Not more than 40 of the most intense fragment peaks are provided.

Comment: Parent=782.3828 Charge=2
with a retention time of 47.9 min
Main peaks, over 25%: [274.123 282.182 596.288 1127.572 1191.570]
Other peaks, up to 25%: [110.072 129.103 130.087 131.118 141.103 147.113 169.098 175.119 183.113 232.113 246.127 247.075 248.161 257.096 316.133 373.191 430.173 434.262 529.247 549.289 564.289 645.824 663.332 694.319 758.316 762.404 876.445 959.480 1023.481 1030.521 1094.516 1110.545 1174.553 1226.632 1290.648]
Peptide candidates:
* LC[Carbamidomethyl]VPAM[Oxidation]NVNDSVTK, 99%
Cleavages seen: 11 of 13
Precursor neutral mass: 1562.751 Da
What each peak is: 274.123 (b2) | 1191.570 (y11) | 596.288 (y11(2+)) | 1127.572 (y11-CH4SO) | 373.191 (b3) | 663.332 (y6) | 246.127 (a2) | 248.161 (y2) | 564.289 (y11-CH4SO(2+)) | 876.445 (y8) | 645.824 (y12(2+)) | 129.103 (y1-H2O) | 147.113 (y1) | 434.262 (y4) | 1094.516 (y10) | 169.098 (int PA) | 1290.648 (y12) | 1023.481 (y9) | 316.133 (int PAM[Oxidation]) | 529.247 (int PAM[Oxidation]NV) | 141.103 (int PA-CO) | 762.404 (y7) | 130.087 (y1-NH3) | 959.480 (y9-CH4SO) | 1174.553 (y11-NH3) | 1030.521 (y10-CH4SO) | 430.173 (int PAM[Oxidation]N) | 549.289 (y5)

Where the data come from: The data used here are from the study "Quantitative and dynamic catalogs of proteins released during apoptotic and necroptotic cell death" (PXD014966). The sample was taken from Homo sapiens. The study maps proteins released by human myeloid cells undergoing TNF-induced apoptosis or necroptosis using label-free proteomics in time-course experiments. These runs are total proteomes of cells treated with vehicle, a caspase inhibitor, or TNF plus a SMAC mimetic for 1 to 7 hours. The sample: time: 3 h; method: label-free. The digestion used trypsin. Fragmentation mode: HCD.